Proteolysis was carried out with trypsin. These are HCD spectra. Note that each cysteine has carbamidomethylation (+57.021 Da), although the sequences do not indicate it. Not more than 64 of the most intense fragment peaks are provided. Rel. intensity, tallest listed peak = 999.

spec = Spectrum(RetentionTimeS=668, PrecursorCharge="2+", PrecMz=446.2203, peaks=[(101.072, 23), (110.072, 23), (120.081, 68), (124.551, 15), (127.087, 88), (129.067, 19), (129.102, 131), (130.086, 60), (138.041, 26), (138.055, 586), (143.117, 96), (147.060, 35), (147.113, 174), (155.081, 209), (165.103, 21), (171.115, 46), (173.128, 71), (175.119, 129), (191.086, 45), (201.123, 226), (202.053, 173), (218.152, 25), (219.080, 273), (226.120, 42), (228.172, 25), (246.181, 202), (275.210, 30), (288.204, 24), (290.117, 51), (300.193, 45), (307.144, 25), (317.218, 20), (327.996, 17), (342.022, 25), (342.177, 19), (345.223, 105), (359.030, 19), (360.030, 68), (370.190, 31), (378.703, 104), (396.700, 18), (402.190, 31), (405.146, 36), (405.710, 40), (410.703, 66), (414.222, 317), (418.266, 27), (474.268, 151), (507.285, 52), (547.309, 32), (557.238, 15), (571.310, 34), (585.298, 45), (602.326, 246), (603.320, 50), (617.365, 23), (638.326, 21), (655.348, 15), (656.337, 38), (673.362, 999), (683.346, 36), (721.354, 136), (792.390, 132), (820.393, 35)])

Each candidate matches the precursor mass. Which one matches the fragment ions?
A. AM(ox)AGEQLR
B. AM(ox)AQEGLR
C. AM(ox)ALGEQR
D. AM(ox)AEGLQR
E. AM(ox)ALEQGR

AM(ox)AQEGLR, candidate B. b and y ion matches: 8 for A, 10 for B, 7 for C, 7 for D and 7 for E.

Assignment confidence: firm
Marked peaks: y_6 = 673.362, precursor-CH4SO 2+ = 414.222, b_2 = 219.080, y_5 = 602.326, b_2-CH4SO = 155.081, y_4 = 474.268, y_1 = 175.119, y_3 = 345.223, y_7-CH4SO 2+ = 378.703, y_7 2+ = 410.703, b_3 = 290.117, y_5-NH3 = 585.298, a_2 = 191.086, b_3-CH4SO = 226.120, y_6-NH3 = 656.337, y_7 = 820.393, y_7-NH3 2+ = 402.190, y_2 = 288.204, imm Q = 101.072, y_6-H2O = 655.348